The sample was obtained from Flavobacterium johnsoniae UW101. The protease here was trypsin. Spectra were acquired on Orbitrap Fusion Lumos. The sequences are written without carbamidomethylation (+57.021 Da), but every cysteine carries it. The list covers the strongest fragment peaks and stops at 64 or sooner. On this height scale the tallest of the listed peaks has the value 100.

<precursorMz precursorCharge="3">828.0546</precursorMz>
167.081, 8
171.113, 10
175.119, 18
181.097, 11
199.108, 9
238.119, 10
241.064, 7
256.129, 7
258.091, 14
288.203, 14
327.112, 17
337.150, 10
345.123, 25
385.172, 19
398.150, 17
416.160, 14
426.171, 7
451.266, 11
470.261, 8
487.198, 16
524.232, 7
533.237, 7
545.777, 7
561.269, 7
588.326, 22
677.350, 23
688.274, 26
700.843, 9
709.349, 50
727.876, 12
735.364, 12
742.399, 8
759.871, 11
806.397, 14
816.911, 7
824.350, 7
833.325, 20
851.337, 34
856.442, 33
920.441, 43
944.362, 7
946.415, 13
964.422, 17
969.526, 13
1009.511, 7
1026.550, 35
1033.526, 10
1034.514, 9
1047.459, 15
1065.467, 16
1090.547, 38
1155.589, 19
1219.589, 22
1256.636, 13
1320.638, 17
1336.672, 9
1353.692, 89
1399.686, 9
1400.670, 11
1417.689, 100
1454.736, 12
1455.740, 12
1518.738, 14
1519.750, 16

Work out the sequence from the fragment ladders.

The precursor's neutral mass is 2481.142 Da, given m/z 828.0546 and charge 3+.

y ions, from the C-terminus, starting at water plus a proton (19.018):
y1 175.119: +156.101 = R
y2 288.203: +113.084 = L/I
y3 451.266: +163.063 = Y
y4 588.326: +137.060 = H
y5 735.364: +147.038 = M(+15.99)
y6 806.397: +71.033 = A
y7 920.441: +114.044 = N
y8 1033.526: +113.085 = L/I
y9 1090.547: +57.021 = G
y10 1219.589: +129.042 = E
y11 1320.638: +101.049 = T
y12 1417.689: +97.051 = P
y13 1518.738: +101.049 = T
Gap from the last y ion to MH+: 963.41 = residues not identified by this step

b ions read from the N-terminal end; the starting point is a proton (1.007):
b2 258.091: +257.084 = a mass that would fit C(+57.02) + P, or E + Q
b3 345.123: +87.032 = S
b4 416.160: +71.037 = A
b5 487.198: +71.038 = A
b(n) 688.274: +201.076 = a mass that would fit N + S
b(n) 851.337: +163.063 = Y
b(n) 964.422: +113.085 = L/I
b(n) 1065.467: +101.045 = T

Sequence with mass gaps: [257.084 Da]SAA[201.076 Da]YLTPTEGLNAM[Oxidation]HYLR. Any L could be I.

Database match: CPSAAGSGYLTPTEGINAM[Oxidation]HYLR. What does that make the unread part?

257.084: C[Carbamidomethyl]P, 257.083 by calculation
201.076: GSG, 201.075 by calculation
Its calculated mass is 2481.142 Da, and the precursor gives 2481.142.

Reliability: 85%
Runners-up: PCSAAGSGYLTPTEGINAM[Oxidation]HYLR (10%)
Ion assignments (top candidate): [(1417.69, "y(12)"), (1353.69, "y(12)-CH4SO"), (709.35, "y(12)++"), (920.44, "y(7)"), (1090.55, "y(9)"), (1026.55, "y(9)-CH4SO"), (851.34, "b(9)"), (856.44, "y(7)-CH4SO"), (688.27, "b(8)"), (345.12, "b(3)"), (677.35, "y(12)-CH4SO++"), (588.33, "y(4)"), (1219.59, "y(10)"), (833.33, "b(9)-H2O"), (385.17, "int(PTEG)"), (1155.59, "y(10)-CH4SO"), (175.12, "y(1)"), (398.15, "b(4)-H2O"), (1320.64, "y(11)"), (327.11, "b(3)-H2O"), (964.42, "b(10)"), (1519.75, "y(13) iso1"), (487.20, "b(5)"), (1065.47, "b(11)"), (1047.46, "b(11)-H2O"), (288.20, "y(2)"), (1518.74, "y(13)"), (806.40, "y(6)"), (416.16, "b(4)"), (258.09, "b(2)"), (946.42, "b(10)-H2O"), (969.53, "y(8)-CH4SO"), (1256.64, "y(11)-CH4SO"), (1455.74, "y(13)-CH4SO iso1"), (727.88, "y(13)-CH4SO++"), (1454.74, "y(13)-CH4SO"), (735.36, "y(5)"), (759.87, "y(13)++"), (451.27, "y(3)"), (1400.67, "y(12)-NH3"), (181.10, "int(TP-H2O)"), (171.11, "int(GI)"), (1033.53, "y(8)"), (238.12, "int(PSA-H2O)"), (199.11, "int(TP)"), (1399.69, "y(12)-H2O"), (742.40, "y(6)-CH4SO"), (545.78, "y(9)++"), (256.13, "int(PSA)")]